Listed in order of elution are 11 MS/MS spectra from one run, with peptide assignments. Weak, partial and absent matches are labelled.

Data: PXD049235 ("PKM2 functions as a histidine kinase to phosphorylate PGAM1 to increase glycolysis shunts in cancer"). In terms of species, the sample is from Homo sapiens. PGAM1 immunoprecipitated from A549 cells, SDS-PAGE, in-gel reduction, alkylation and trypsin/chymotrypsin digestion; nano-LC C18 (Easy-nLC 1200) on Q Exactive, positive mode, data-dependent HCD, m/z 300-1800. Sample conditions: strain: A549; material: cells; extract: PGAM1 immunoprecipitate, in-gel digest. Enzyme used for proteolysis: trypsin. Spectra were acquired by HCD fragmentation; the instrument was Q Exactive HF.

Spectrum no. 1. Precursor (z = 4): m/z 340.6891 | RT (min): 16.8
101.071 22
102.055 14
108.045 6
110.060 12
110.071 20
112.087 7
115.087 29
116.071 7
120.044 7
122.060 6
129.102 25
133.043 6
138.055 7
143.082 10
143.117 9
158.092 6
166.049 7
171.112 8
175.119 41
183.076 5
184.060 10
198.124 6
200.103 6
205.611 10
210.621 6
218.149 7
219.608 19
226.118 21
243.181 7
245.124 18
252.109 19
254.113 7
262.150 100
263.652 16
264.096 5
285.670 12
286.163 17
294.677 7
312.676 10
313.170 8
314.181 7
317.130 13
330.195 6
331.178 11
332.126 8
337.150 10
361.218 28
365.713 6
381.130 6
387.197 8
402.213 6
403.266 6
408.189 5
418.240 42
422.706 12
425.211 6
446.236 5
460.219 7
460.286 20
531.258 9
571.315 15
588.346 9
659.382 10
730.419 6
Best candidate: KAMEAVAAQGK[Carbamidomethyl]AK [probable, 90%]
Modifications: carbamidomethylation on K11
Molecular formula: C57H102N18O18S
Residues the ladder does not order: K1-M3, A12-K13
Ion assignments: y2 at 218.149, y3 at 403.266, y4 at 460.286, y5 at 588.346, y5^2+ at 294.677, y6 at 659.382, y6^2+ at 330.195, y7 at 730.419, y7^2+ at 365.713, b3 at 331.178, b4 at 460.219, b5 at 531.258, y1-18 at 129.102, y5-17 at 571.315, y5-17^2+ at 286.163, b3-18 at 313.170, Imm-Q at 101.071, Imm-E at 102.055

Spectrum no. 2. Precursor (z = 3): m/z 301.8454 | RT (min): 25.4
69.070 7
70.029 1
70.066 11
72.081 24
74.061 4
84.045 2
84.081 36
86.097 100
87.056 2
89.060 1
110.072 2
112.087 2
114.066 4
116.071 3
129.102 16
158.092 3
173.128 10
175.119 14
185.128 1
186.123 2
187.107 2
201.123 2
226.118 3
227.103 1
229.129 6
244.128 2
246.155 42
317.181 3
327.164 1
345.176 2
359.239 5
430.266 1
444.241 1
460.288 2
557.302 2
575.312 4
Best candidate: SLKDTIAR [confident, 99%]
Modifications: none
Molecular formula: C38H70N12O13
Residues the ladder does not order: S1-L2
Ion assignments: y1 at 175.119, y2 at 246.155, y3 at 359.239, y4 at 460.288, y5 at 575.312, b2 at 201.123, b4 at 444.241, y1-17 at 158.092, y2-17 at 229.129, y5-18 at 557.302, a2 at 173.128, internal-IA at 185.128, internal-KD at 244.128, internal-KDT-18 at 327.164, internal-KDT at 345.176, Imm-T at 74.061, Imm-K-17 at 84.081, Imm-L/I at 86.097, Imm-R-17 at 112.087

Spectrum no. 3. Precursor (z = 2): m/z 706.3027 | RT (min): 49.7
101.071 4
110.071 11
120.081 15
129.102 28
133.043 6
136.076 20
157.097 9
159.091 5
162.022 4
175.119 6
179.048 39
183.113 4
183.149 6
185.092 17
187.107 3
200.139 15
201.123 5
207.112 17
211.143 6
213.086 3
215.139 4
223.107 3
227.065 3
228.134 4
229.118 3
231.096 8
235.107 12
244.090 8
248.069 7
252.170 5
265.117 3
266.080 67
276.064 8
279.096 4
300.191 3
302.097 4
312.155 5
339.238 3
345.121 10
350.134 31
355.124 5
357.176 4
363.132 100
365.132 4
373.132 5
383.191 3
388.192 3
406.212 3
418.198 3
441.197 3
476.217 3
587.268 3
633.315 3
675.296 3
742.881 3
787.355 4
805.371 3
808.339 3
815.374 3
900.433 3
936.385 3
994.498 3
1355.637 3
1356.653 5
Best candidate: YADLTEDQLPSC[Carbamidomethyl] [confident, 99%]
Modifications: carbamidomethylation on C12
Molecular formula: C59H90N14O24S
Residues the ladder does not order: Y1-A2, L4-D7
Ion assignments: y1 at 179.048, y2 at 266.080, y3 at 363.132, y4 at 476.217, b2 at 235.107, b3 at 350.134, b7 at 808.339, b8 at 936.385, y2-18 at 248.069, y3-18 at 345.121, b6-18 at 675.296, a2 at 207.112, internal-PS-28 at 157.097, internal-LP-28 at 183.149, internal-PS at 185.092, internal-DL-28 at 201.123, internal-LP at 211.143, internal-TE-18 at 213.086, internal-LT at 215.139, internal-DL at 229.118, internal-TE at 231.096, internal-EDQ-18 at 355.124, internal-DQL at 357.176, internal-EDQ at 373.132, Imm-Q at 101.071, Imm-C(cam) at 133.043, Imm-Y at 136.076

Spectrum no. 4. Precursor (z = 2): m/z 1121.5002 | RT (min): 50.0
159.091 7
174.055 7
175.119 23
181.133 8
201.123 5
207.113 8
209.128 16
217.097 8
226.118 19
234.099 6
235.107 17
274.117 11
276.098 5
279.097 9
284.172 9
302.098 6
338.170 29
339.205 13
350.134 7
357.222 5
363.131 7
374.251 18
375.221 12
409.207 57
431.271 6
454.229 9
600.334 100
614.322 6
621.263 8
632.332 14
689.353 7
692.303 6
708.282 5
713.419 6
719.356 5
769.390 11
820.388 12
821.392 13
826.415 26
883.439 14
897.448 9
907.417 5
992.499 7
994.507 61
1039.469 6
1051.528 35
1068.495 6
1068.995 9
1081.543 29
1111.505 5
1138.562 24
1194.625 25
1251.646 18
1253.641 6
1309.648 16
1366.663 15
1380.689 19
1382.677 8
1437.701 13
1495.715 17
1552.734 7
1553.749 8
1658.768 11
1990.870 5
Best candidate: FSC[Carbamidomethyl]WYDADLSPAGHEEAKR with an M+3 precursor [confident, 99%]
Modifications: carbamidomethylation on C3
Molecular formula: C98H139N27O32S
Residues the ladder does not order: F1-S2, C3-W4, A17-K18
Ion assignments: y1 at 175.119, y3 at 374.251, y5 at 632.332, y6 at 769.390, y7 at 826.415, y8 at 897.448, y9 at 994.507, y10 at 1081.543, y11 at 1194.625, y12 at 1309.648, y13 at 1380.689, y14 at 1495.715, y15 at 1658.768, b2 at 235.107, y3-17 at 357.222, y5-18 at 614.322, y15-17^2+ at 821.392, b2-18 at 217.097, a2 at 207.113, internal-PAG at 226.118, internal-DAD at 302.098, internal-YDA at 350.134, internal-PAGHEE at 621.263, Imm-W at 159.091

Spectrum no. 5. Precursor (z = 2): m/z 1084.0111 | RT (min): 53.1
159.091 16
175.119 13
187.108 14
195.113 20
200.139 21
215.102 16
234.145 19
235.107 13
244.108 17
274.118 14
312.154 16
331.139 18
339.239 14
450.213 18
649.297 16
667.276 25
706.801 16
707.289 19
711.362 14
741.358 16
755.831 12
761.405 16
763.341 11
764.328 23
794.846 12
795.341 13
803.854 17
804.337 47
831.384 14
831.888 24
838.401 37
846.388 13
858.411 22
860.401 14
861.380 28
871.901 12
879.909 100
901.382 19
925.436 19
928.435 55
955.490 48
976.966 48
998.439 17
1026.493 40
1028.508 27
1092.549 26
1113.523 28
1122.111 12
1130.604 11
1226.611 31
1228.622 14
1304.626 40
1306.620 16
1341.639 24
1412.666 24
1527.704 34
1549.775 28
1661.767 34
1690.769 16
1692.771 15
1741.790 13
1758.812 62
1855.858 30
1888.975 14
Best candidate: DVPPPPMEPDHPFYSNISK [confident, 99%]
Modifications: none
Molecular formula: C99H143N23O30S
Residues the ladder does not order: P6-E8, P9-D10, P12-F13, Y14-I17, S18-K19
Ion assignments: y2 at 234.145, y6 at 711.362, y8 at 955.490, y9 at 1092.549, y11 at 1304.626, y14 at 1661.767, y14^2+ at 831.384, y15 at 1758.812, y15^2+ at 879.909, y16 at 1855.858, y16^2+ at 928.435, y17^2+ at 976.966, y18^2+ at 1026.493, b2 at 215.102, b3 at 312.154, y15-17 at 1741.790, a2 at 187.108, internal-PPPPME at 649.297, internal-PPMEPD at 667.276, y14^2+ M+1 at 831.888

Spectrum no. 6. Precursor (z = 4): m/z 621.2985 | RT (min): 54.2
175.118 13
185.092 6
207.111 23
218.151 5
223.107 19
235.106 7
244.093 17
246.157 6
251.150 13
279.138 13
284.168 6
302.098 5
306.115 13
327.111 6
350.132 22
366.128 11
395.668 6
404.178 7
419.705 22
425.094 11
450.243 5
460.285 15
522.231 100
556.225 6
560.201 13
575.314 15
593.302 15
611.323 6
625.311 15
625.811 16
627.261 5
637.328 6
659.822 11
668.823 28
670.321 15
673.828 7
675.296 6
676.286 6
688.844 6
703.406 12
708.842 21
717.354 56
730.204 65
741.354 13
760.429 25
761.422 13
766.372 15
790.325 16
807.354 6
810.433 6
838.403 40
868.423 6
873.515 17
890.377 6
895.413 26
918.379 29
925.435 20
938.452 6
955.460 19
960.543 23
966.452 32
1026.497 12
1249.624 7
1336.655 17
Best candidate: YADLTEDQLPSC[Carbamidomethyl]ESLK[Carbamidomethyl]DTIAR [likely, 75%]
Ion assignments: y1 at 175.118, y2 at 246.157, y4 at 460.285, y5 at 575.314, y6 at 760.429, y7 at 873.515, y8 at 960.543, y10 at 1249.624, y10^2+ at 625.311, y11 at 1336.655, y11^2+ at 668.823, y12^2+ at 717.354, b2 at 235.106, b3 at 350.132, y11-18^2+ at 659.822, y12-17^2+ at 708.842, b6-18 at 675.296, b7-18 at 790.325, b8-18 at 918.379, a2 at 207.111, y10^2+ M+1 at 625.811

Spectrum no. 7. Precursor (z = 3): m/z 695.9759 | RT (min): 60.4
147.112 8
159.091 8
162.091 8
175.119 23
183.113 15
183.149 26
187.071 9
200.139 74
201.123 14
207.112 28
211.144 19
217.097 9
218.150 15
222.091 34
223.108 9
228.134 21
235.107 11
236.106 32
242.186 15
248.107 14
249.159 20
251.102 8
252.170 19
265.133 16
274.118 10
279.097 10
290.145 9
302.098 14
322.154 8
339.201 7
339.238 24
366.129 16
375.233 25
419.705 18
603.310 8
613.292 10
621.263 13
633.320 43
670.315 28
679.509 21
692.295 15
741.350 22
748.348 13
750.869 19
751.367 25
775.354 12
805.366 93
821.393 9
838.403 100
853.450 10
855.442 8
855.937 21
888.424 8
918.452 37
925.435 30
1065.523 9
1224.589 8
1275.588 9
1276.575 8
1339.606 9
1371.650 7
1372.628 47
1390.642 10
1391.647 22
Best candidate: FSC[Carbamidomethyl]WYDADLSPAGHEEAK with an M+3 precursor [probable, 90%]
Modifications: carbamidomethylation on C3
Molecular formula: C92H127N23O31S
Residues the ladder does not order: F1-S2, C3-Y5, A7-L9, H14-E16
Ion assignments: y1 at 147.112, y2 at 218.150, y5 at 613.292, y6 at 670.315, y7 at 741.350, y8 at 838.403, y8^2+ at 419.705, y9 at 925.435, y12 at 1224.589, y13 at 1339.606, b2 at 235.107, y2-18 at 200.139, y2-17 at 201.123, b2-18 at 217.097, a2 at 207.112, internal-DAD at 302.098, internal-PAGHEE at 621.263, Imm-W at 159.091

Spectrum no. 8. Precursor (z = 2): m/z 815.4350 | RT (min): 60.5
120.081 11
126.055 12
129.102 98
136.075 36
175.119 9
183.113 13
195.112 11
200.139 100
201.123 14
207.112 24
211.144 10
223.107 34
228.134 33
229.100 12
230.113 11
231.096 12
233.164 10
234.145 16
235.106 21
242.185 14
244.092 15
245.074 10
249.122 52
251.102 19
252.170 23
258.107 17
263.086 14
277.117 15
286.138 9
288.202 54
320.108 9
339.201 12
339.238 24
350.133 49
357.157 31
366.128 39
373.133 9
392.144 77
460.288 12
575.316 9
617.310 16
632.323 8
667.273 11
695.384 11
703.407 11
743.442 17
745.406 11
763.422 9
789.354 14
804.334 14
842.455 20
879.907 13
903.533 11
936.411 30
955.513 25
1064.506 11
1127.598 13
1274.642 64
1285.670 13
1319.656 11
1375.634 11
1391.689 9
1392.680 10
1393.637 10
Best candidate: NLKPIKPMQFLGDE [likely, 70%]
Ion assignments: y2 at 263.086, y3 at 320.108, y8 at 936.411, y9 at 1064.506, y11 at 1274.642, b2 at 228.134, y2-18 at 245.074, b3-17 at 339.201, a2 at 200.139, internal-LGD at 286.138, internal-LKP at 339.238, internal-PMQ at 357.157, internal-PMQFL at 617.310, internal-PIKPMQ at 695.384, Imm-F at 120.081

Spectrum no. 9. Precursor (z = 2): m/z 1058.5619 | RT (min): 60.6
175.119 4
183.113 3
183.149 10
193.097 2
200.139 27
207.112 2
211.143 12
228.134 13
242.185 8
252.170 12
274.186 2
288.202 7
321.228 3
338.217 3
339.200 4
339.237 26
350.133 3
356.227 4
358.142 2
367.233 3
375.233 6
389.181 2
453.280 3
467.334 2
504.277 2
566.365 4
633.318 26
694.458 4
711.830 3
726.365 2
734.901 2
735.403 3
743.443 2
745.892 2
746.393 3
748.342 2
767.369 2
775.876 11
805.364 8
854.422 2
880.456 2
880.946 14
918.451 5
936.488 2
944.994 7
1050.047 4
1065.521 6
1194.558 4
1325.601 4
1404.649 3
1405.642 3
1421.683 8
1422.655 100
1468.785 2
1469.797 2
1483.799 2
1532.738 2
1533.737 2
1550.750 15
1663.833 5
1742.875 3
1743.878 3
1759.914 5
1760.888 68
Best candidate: NLKPIKPMQ[Deamidated]FLGDEETVR [confident, 99%]
Modifications: deamidation on Q9
Molecular formula: C94H154N24O29S
Residues the ladder does not order: N1-L2
Ion assignments: y1 at 175.119, y2 at 274.186, y3 at 375.233, y4 at 504.277, y5 at 633.318, y6 at 748.342, y7 at 805.364, y8 at 918.451, y9 at 1065.521, y10 at 1194.558, y11 at 1325.601, y12 at 1422.655, y12^2+ at 711.830, y13 at 1550.750, y13^2+ at 775.876, y14 at 1663.833, y15 at 1760.888, y15^2+ at 880.946, y16^2+ at 944.994, b2 at 228.134, b3 at 356.227, b4 at 453.280, b5 at 566.365, b6 at 694.458, b13 at 1483.799, y12-18 at 1404.649, y13-18 at 1532.738, y13-17^2+ at 767.369, y15-18 at 1742.875, y16-17^2+ at 936.488, b3-18 at 338.217, b3-17 at 339.200, a2 at 200.139, parent-17^2+ at 1050.047, internal-PI-28 at 183.149, internal-PI at 211.143, internal-LK at 242.185, internal-LKP at 339.237, internal-PMQ[Deamidated] at 358.142, internal-KPIK at 467.334, y12-18 M+1 at 1405.642, y13-18 M+1 at 1533.737, y15-18 M+1 at 1743.878

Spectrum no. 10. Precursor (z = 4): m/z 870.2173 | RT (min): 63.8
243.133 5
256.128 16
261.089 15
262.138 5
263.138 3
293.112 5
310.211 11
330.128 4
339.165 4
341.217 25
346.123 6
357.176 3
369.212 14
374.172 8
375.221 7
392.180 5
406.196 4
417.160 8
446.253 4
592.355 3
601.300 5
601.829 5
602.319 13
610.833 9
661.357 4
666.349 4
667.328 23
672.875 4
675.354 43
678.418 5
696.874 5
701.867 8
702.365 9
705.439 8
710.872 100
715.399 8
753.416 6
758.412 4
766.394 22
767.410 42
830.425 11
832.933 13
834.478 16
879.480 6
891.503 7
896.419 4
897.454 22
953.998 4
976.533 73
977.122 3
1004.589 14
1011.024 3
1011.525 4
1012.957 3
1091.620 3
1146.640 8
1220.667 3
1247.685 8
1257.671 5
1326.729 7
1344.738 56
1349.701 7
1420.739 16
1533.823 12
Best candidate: GIVK[Carbamidomethyl]HLEGLSEEAIMELNLPTGIPIVYELDK [unlikely, 25%]; [Carbamidomethyl]-GIVKHLEGLSEEAIMELNLPTGIPIVYELDK [unlikely, 25%]; GIVKH[Carbamidomethyl]LEGLSEEAIMELNLPTGIPIVYELDK [unlikely, 20%]
Ion assignments (best match): y2 at 262.138, y3 at 375.221, y5 at 667.328, y6 at 766.394, y7 at 879.480, y8 at 976.533, y10 at 1146.640, y11 at 1247.685, y12 at 1344.738, y12^2+ at 672.875, b5 at 592.355, b6 at 705.439, b7 at 834.478, b8 at 891.503, b8^2+ at 446.253, b9 at 1004.589, b10 at 1091.620, b11 at 1220.667, b11^2+ at 610.833, b12 at 1349.701, b12^2+ at 675.354, b13 at 1420.739, b13^2+ at 710.872, b14 at 1533.823, b14^2+ at 767.410, b15^2+ at 832.933, b16^2+ at 897.454, b17^2+ at 953.998, b18^2+ at 1011.024, y12-18 at 1326.729, b11-18^2+ at 601.829, b11-17^2+ at 602.319, b12-18^2+ at 666.349, b13-18^2+ at 701.867, b13-17^2+ at 702.365, b14-18^2+ at 758.412, internal-LE at 243.133, internal-PTG at 256.128, internal-ME at 261.089, internal-VY at 263.138, internal-YE at 293.112, internal-PIV at 310.211, internal-EEA at 330.128, internal-ELN-18 at 339.165, internal-LNL at 341.217, internal-SEE at 346.123, internal-ELN at 357.176, internal-LPTG at 369.212, internal-IME at 374.172, internal-VYE at 392.180, internal-YEL at 406.196, internal-SEEA at 417.160, internal-PIVYEL at 715.399, b18^2+ M+1 at 1011.525

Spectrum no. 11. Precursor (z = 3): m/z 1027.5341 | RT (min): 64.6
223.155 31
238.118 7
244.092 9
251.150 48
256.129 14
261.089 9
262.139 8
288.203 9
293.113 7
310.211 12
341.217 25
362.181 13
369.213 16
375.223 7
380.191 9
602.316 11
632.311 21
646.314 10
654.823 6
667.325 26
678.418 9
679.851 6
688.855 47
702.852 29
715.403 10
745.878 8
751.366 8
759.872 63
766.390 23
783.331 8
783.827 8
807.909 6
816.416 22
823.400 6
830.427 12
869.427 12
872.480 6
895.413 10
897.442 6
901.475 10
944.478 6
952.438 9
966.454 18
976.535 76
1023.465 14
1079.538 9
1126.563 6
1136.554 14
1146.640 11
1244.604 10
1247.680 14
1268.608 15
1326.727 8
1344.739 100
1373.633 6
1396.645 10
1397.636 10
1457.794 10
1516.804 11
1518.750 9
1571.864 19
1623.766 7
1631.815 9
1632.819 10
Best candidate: HLEGLSE[Carbamidomethyl]EAIMELNLPTGIPIVYELDK [possible, 45%]; HLEGLSEEAIM[Carbamidomethyl]ELNLPTGIPIVYELDK [unlikely, 15%]; HLEGLSEE[Carbamidomethyl]AIMELNLPTGIPIVYELDK [unlikely, 5%]
Ion assignments (best match): y2 at 262.139, y3 at 375.223, y5 at 667.325, y6 at 766.390, y8 at 976.535, y10 at 1146.640, y11 at 1247.680, y12 at 1344.739, y14 at 1571.864, b2 at 251.150, b3 at 380.191, b7 at 823.400, b8 at 952.438, b9 at 1023.465, b10 at 1136.554, b12 at 1396.645, b14 at 1623.766, y12-18 at 1326.727, b3-18 at 362.181, a2 at 223.155, internal-PTG-18 at 238.118, internal-PTG at 256.129, internal-ME at 261.089, internal-YE at 293.113, internal-PIV at 310.211, internal-LNL at 341.217, internal-LPTG at 369.213, internal-PIVYE at 602.316, internal-PIVYEL at 715.403